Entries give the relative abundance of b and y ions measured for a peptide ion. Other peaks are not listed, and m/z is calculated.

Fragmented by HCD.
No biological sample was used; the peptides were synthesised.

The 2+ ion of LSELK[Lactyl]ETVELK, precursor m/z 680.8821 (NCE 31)
147.113 = 100 [y1]
201.123 = 89 [b2]
260.197 = 56 [y2]
322.187 = 13 [b5²⁺]
330.166 = 59 [b3]
389.239 = 21 [y3]
437.232 = 9 [b7²⁺]
443.250 = 37 [b4]
459.761 = 23 [y7²⁺]
488.308 = 12 [y4]
516.303 = 6 [y8²⁺]
580.824 = 4 [y9²⁺]
589.356 = 24 [y5]
643.366 = 5 [b5]
718.398 = 66 [y6]
772.409 = 19 [b6]
918.514 = 46 [y7]
1031.598 = 34 [y8]
1160.641 = 16 [y9]
1247.673 = 24 [y10]

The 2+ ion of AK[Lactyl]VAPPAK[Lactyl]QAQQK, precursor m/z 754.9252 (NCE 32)
147.113 = 9 [y1]
272.160 = 100 [b2]
275.171 = 1 [y2]
354.208 = 2 [b7²⁺]
371.229 = 51 [b3]
403.230 = 3 [y3]
442.266 = 11 [b4]
474.267 = 1 [y4]
534.296 = 35 [y9²⁺]
569.814 = 1 [y10²⁺]
602.326 = 4 [y5]
719.407 = 2 [y12²⁺]
802.442 = 2 [y6]
873.479 = 5 [y7]
907.525 = 2 [b8]
970.532 = 12 [y8]
1067.584 = 99 [y9]
1106.620 = 1 [b10]
1138.621 = 30 [y10]
1237.690 = 6 [y11]

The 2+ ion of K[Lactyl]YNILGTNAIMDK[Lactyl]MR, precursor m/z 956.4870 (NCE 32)
175.119 = 37 [y1]
306.159 = 3 [y2]
364.187 = 40 [b2]
478.230 = 100 [b3]
506.276 = 26 [y3]
524.277 = 1 [b9²⁺]
591.314 = 38 [b4]
621.302 = 9 [y4]
704.398 = 3 [b5]
752.343 = 11 [y5]
761.419 = 2 [b6]
865.427 = 10 [y6]
936.464 = 16 [y7]
1050.507 = 13 [y8]
1151.555 = 14 [y9]
1208.576 = 99 [y10]
1321.660 = 81 [y11]
1406.698 = 1 [b12]
1434.744 = 7 [y12]
1548.787 = 8 [y13]

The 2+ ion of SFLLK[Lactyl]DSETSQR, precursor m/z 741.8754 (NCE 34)
175.119 = 36 [y1]
235.108 = 100 [b2]
303.178 = 6 [y2]
348.192 = 52 [b3]
390.210 = 9 [y3]
491.257 = 14 [y4]
620.300 = 5 [y5]
707.332 = 32 [y6]
822.359 = 44 [y7]
1022.475 = 28 [y8]
1135.559 = 11 [y9]

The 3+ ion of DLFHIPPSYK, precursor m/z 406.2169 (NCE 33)
147.113 = 34 [y1]
310.176 = 23 [y2]
397.208 = 18 [y3]
494.261 = 42 [y4]
513.246 = 17 [b4]
591.314 = 100 [y5]
704.398 = 13 [y6]

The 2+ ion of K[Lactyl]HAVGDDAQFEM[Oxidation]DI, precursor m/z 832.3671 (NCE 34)
132.102 = 3 [y1]
247.129 = 18 [y2]
338.182 = 64 [b2]
394.164 = 42 [y3]
398.185 = 9 [b7²⁺]
409.219 = 51 [b3]
433.704 = 11 [b8²⁺]
497.733 = 16 [b9²⁺]
508.288 = 37 [b4]
565.309 = 8 [b5]
571.267 = 5 [b10²⁺]
670.275 = 6 [y5]
680.336 = 12 [b6]
795.363 = 39 [b7]
866.400 = 47 [b8]
994.459 = 100 [b9]
1141.527 = 33 [b10]
1270.570 = 30 [b11]